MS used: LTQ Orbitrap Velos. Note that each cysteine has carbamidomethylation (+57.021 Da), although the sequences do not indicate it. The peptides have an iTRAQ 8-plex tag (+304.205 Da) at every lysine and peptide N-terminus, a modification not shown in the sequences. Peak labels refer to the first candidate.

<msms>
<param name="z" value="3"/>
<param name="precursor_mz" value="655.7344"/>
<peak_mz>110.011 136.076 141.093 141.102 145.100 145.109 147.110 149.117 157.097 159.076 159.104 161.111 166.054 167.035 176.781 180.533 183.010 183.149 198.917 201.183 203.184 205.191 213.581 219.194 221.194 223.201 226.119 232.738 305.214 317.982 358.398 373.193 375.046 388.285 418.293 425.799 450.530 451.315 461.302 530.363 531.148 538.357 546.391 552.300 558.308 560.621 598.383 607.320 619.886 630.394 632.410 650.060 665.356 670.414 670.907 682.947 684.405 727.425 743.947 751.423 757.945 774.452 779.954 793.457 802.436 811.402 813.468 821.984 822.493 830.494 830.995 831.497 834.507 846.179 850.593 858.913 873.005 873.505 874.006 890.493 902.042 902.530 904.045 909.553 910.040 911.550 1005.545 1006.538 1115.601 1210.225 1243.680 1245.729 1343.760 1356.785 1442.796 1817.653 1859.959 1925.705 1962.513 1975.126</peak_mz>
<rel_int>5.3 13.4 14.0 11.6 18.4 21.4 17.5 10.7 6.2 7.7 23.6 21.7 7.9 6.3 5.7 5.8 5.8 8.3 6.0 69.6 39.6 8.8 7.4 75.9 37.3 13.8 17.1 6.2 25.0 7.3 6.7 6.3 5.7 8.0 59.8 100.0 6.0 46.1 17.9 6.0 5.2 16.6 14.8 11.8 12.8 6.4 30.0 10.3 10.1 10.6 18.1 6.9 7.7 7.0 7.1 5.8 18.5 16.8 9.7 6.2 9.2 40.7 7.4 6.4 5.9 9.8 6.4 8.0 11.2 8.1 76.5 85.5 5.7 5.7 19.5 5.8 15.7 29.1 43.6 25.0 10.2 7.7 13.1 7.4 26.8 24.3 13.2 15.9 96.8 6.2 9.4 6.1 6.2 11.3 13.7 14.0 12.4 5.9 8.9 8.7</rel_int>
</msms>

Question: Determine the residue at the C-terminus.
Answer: It is lysine (K).

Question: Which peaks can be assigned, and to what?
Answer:
451.315 y1
598.383 y2
727.425 y3
890.493 y4
1115.601 y6
558.308 y6++
774.452 y7++
418.293 b1
850.593 b2
425.799 b2++
538.357 b4++
619.886 b5++
684.405 b6++
757.945 b7++
650.060 parent-NH3+++
136.076 immonium Y
305.214 tag ion

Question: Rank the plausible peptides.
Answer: {"IKPQYEFK": "99%"}

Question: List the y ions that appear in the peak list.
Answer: y1, y2, y3, y4, y6 and y7.

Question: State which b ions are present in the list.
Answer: b1, b2, b4, b5, b6 and b7.

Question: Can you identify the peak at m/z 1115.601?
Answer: Ion y6 is the peak at m/z 1115.601: the last 6 residues (PQYEFK), charge 1+.